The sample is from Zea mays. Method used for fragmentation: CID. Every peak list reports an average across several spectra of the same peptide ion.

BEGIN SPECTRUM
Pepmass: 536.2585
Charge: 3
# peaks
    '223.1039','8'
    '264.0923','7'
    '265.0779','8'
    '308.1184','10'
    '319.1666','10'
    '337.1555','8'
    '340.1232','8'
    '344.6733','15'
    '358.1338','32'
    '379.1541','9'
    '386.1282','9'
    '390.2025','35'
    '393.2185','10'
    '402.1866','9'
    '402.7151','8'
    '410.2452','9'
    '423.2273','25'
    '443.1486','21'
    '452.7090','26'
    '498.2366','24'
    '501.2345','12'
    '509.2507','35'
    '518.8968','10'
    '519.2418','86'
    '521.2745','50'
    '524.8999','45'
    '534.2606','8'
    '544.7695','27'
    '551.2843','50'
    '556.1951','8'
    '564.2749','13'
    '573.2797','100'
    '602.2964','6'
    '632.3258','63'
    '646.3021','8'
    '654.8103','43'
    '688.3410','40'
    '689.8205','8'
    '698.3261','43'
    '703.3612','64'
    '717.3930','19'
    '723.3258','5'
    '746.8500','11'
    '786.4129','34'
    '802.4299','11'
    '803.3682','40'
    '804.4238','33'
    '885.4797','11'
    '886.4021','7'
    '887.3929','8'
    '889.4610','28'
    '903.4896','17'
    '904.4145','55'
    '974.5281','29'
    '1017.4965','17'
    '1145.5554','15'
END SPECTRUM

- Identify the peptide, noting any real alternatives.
  #1 NPSYGALTDHQFTR 0.99

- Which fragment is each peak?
  - SYG internal, 308.1184
- y5++, 344.6733
- SYGA internal, 379.1541
- y6++, 402.1866
- y3, 423.2273
- y7++, 452.7090
- y13+++, 498.2366
- y8++, 509.2507
- y4-NH3, 534.2606
- y9++, 544.7695
- y4, 551.2843
- y10-H2O++, 564.2749
- y10++, 573.2797
- y11-NH3++, 646.3021
- y11++, 654.8103
- y5, 688.3410
- y12++, 698.3261
- y13++, 746.8500
- y6, 803.3682
- y7-H2O, 886.4021
- y7-NH3, 887.3929
- y7, 904.4145
- y8, 1017.4965
- y10, 1145.5554